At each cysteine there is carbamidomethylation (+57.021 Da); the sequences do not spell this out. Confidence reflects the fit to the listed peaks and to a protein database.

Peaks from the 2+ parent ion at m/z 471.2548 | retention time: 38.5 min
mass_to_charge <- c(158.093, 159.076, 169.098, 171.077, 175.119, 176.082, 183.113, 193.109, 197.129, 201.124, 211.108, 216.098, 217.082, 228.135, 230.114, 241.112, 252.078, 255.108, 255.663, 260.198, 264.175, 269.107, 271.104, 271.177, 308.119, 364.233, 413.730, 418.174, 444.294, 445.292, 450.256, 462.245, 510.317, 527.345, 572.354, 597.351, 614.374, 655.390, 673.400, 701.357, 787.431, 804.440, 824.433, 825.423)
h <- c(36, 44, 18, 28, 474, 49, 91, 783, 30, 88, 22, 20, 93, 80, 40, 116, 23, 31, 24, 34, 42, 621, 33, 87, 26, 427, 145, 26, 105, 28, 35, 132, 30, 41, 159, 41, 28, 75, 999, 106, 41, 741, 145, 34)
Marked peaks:
y(1)-NH3: 158.093
y(1): 175.119
internal TQ: 230.114
a(2): 241.112
b(2): 269.107
y(2)-NH3: 271.177
internal MTQG: 418.174
y(4): 444.294
precursor-H2O²⁺: 462.245
y(5): 572.354
y(6)-H2O: 655.390
y(6): 673.400
y(7): 804.440
Top hit: HMTQGVLR
Confidence in the match: confident, 99%
PTMs: none; Chemical formula: C39H68N14O11S; Calculated monoisotopic mass: 940.4913 Da; Explained intensity: 58%; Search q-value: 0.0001; Protein's organism: Ruegeria pomeroyi; Residues whose order the peaks leave open: G5-L7

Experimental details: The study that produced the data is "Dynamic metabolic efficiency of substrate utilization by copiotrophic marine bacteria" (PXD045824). Organisms in this study: Alteromonas macleodii and Ruegeria pomeroyi DSS-3. The sample: strain: DSS-3; material: cells; medium: acetate. Digestion was done with trypsin. Data were collected on Orbitrap Fusion.